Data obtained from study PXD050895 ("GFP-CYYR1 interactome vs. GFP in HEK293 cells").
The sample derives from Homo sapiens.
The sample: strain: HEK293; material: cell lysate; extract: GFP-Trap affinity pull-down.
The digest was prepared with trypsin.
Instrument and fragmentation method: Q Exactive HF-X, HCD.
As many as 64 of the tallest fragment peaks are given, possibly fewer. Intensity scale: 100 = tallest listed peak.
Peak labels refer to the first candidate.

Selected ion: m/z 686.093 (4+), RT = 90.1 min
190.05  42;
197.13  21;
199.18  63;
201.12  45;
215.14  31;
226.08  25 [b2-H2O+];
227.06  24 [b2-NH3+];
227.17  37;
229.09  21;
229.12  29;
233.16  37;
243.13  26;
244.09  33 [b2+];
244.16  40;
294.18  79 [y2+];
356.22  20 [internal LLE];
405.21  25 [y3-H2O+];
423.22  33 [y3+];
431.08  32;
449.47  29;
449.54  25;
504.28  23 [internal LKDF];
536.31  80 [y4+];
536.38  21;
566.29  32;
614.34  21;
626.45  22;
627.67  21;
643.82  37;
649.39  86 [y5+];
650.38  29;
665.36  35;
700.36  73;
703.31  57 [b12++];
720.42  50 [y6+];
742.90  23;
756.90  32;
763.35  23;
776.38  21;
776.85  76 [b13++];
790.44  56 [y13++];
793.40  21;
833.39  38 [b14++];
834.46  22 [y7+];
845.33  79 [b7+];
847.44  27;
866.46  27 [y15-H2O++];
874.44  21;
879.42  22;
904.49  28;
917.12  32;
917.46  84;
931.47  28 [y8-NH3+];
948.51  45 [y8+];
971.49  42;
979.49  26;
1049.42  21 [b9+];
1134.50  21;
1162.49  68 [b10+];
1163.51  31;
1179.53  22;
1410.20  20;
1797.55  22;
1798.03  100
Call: DQNRDTDFGLKDFLQNNALLEFK
Assignment confidence: 99%
Mods: none | Explained intensity: 42% | Cleavages seen: 14 of 22 | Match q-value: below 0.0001